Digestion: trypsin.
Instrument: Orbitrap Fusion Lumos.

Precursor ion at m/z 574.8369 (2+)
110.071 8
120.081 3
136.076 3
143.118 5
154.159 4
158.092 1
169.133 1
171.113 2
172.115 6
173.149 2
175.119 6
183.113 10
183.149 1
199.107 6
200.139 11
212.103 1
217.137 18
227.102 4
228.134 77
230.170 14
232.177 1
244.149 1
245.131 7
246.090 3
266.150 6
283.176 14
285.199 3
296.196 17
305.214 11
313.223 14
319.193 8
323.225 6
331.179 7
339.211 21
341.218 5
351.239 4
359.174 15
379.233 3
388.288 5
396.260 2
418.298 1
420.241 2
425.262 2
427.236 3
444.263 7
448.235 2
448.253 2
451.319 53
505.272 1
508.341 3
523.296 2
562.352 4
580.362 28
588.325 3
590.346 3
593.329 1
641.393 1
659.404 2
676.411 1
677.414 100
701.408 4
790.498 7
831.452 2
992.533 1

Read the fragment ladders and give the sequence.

Precursor neutral mass is 1147.659 Da (m/z 574.8369, charge state 2+).

y series | from C-terminus | start H2O + H+ (19.018):
y1 451.319: +432.301 = K(+304.21)
y2 580.362: +129.043 = E
y3 677.414: +97.052 = P
y4 790.498: +113.084 = L/I
What is left from the last y ion to MH+: 358.17 = a stretch of undetermined residues

We read the b series from the N-terminus, starting from a proton (1.007):
b? 228.134: +227.127 = a gap consistent with A + R, or L/I + N, or Q + V
b? 359.174: +131.040 = M

Combined: (227.127 Da)MLPEK(+304.21). These steps give only the mass of each gap. Read L as L or I.

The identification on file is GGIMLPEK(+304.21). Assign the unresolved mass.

- GGI: calculated 227.127, observed 227.127
The peptide's calculated mass is 1147.660 Da.

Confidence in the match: almost certain
Fragment assignments:
143.118	internal-GI-CO
171.113	internal-GI
199.107	internal-PE-CO
200.139	a3
217.137	internal-IM-CO
227.102	internal-PE
228.134	b3
245.131	internal-IM
305.214	whole tag
331.179	a4
359.174	b4
451.319	y1
562.352	y2-H2O
580.362	y2
659.404	y3-H2O
677.414	y3
790.498	y4